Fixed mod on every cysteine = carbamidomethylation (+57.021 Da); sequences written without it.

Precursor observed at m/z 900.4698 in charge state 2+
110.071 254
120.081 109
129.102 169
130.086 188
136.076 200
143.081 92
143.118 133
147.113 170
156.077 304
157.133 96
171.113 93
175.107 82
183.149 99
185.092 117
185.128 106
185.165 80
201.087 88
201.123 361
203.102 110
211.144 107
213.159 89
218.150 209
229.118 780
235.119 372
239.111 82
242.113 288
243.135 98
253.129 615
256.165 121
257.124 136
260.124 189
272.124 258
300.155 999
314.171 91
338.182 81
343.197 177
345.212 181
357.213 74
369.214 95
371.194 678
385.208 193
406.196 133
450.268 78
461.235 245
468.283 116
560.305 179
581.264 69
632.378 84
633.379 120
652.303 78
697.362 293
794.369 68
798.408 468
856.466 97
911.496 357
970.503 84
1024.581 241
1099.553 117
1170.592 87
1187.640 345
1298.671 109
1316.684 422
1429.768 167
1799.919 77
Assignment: VEAAIEYLITHVNEAK
Certainty: probable, 90%
Modified residues: none
Elemental formula: C81H130N20O26
Explained intensity: 65%
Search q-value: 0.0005
Precursor neutral mass: 1798.925 Da
Matched peaks:
ion	m/z
imm(H)	110.071
y1-H2O	129.102
y1-NH3	130.086
imm(Y)	136.076
internal AA	143.081
y1	147.113
internal AI-CO	157.133
internal AI	185.128
internal EA	201.087
a2	201.123
y2	218.150
b2	229.118
internal IE	243.135
internal AAI	256.165
internal EAA	272.124
b3	300.155
internal AIE	314.171
internal THV	338.182
a4	343.197
b4	371.194
internal EAAI	385.208
internal IEY	406.196
y4	461.235
y5	560.305
y6	697.362
y7	798.408
y8	911.496
y9	1024.581
y10	1187.640
y11-H2O	1298.671
y11	1316.684
y12	1429.768

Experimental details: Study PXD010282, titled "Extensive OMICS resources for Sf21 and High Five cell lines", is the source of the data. Organisms in this study: Spodoptera frugiperda and Trichoplusia ni. Digest: trypsin. The peak lists were processed by MaxQuant, which moves fragments of known charge to their 1+ m/z.